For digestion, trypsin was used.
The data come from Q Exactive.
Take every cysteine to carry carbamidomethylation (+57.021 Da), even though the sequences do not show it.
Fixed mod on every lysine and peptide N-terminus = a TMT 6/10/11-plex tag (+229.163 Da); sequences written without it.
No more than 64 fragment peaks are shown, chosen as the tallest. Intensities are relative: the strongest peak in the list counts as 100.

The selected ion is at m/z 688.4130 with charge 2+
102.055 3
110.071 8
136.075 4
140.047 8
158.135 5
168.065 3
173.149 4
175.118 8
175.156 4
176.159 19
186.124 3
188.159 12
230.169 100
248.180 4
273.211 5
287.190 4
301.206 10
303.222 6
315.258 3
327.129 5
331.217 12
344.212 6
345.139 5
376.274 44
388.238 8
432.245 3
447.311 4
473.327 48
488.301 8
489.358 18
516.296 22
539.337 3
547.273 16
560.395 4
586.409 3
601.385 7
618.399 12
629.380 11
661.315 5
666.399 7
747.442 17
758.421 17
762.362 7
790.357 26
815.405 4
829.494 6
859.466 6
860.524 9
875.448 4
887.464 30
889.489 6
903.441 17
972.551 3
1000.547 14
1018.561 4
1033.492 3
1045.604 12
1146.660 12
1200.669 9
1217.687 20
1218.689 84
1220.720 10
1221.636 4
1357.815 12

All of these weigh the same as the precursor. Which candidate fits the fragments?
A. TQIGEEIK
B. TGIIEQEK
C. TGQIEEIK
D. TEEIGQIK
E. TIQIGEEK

The answer is C, TGQIEEIK. Ion matches (b and y): 10 for A, 5 for B, 13 for C, 6 for D and 4 for E.

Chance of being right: 99%
Fragment assignments: y1 376.274, y2 489.358, y3 618.399, y4 747.442, y5 860.524, y7 1045.604, b1 331.217, b2 388.238, b3 516.296, b4 629.380, b5 758.421, b6 887.464, b7 1000.547, a1 303.222, a3 488.301, a4 601.385, a6 859.466, a7 972.551, Imm-E 102.055, cleaved tag 230.169